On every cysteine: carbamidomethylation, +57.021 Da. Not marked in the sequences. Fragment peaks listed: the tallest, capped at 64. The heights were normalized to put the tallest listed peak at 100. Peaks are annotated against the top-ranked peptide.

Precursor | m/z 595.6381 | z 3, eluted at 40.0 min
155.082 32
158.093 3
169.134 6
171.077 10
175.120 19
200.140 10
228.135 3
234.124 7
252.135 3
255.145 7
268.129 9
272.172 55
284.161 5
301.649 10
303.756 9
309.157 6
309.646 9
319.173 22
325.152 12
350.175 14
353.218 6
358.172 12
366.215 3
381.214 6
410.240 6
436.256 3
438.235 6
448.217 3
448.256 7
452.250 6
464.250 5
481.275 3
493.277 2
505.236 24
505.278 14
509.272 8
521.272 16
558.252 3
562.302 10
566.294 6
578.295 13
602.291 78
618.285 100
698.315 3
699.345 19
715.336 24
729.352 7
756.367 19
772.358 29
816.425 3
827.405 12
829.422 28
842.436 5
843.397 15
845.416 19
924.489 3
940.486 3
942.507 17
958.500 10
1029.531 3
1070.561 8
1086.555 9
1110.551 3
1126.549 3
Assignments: 175.120 y1 +R, 319.173 y3 +SG, 448.217 y4 +E, 505.236 y5 +G, 618.285 y6 +P[Oxidation], 309.646 y6++, 715.336 y7 +P, 358.172 y7++, 772.358 y8 +G, 843.397 y9 +A, 1126.549 y12 +P[Oxidation]GL, 155.082 b2 +GP, 252.135 b3 +P, 309.157 b4 +G, 505.278 b6 +PV, 562.302 b7 +G, 829.422 b10 +PP[Oxidation]G, 942.507 b11 +L, 1070.561 b13 +AG, 158.093 y1-NH3, 698.315 y7-NH3, 234.124 b3-H2O, 924.489 b11-H2O, 171.077 int P[Oxidation]G, 268.129 int GPP[Oxidation], 284.161 int P[Oxidation]GL, 325.152 int GPP[Oxidation]G, 381.214 int PP[Oxidation]GL, 448.256 int PPGPV, 452.250 int PP[Oxidation]GLA, 464.250 int PVGPP[Oxidation], 509.272 int PP[Oxidation]GLAG, 521.272 int PVGPP[Oxidation]G
Sequence: GPPGPVGPP[Oxidation]GLAGPP[Oxidation]GESGR (confidence 35%); or GPP[Oxidation]GPVGPPGLAGPP[Oxidation]GESGR (confidence 15%); or GPP[Oxidation]GPVGPP[Oxidation]GLAGPPGESGR (confidence 10%); or something unlisted (confidence 40%)
The peaks do not settle the modification site.
Precursor neutral mass: 1783.892 Da

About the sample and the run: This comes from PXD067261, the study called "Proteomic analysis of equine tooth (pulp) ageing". Taxon: Equus caballus. Label-free proteomics of horse cheek tooth dental pulp to characterise protein changes with ageing and dental disease. Teeth came from mature adult, old healthy and diseased (apical infection) horses, with old healthy teeth as age-matched controls for disease. Recorded for this sample: material: dental pulp of cheek tooth; extract: guanidine hydrochloride extract. Digestion enzyme: trypsin. The peptides were measured on Q Exactive HF.